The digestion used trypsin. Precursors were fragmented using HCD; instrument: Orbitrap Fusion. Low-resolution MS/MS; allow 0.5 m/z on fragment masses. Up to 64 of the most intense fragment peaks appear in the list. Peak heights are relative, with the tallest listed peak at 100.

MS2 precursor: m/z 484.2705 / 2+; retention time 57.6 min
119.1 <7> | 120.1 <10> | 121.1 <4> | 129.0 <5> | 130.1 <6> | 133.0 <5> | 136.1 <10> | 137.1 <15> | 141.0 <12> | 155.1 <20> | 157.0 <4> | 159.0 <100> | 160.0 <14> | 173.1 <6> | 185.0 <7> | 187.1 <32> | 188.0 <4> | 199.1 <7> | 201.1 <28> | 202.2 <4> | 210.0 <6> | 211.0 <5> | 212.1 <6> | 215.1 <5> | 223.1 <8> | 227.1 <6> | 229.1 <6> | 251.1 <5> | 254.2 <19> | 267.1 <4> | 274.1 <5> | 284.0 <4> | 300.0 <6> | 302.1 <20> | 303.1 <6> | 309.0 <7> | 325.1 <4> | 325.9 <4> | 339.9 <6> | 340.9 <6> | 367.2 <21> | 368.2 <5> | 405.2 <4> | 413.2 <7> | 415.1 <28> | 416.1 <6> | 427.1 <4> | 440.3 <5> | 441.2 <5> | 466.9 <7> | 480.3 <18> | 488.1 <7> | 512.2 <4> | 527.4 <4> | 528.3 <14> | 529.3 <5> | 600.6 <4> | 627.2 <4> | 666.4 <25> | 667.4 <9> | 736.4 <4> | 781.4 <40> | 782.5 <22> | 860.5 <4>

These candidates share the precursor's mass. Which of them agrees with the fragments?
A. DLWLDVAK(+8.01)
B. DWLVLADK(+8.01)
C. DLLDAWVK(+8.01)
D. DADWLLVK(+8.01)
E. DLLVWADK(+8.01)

D, which is DADWLLVK(+8.01).

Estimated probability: 0.99
Fragment assignments: 137.1 [y1-H2O+], 155.1 [y1+], 187.1 [b2+], 254.2 [y2+], 274.1 [a3+], 284.0 [b3-H2O+], 302.1 [b3+], 367.2 [y3+], 368.2 [y3+ M+1], 480.3 [y4+], 488.1 [b4+], 666.4 [y5+], 667.4 [y5+ M+1], 781.4 [y6+], 782.5 [y6+ M+1]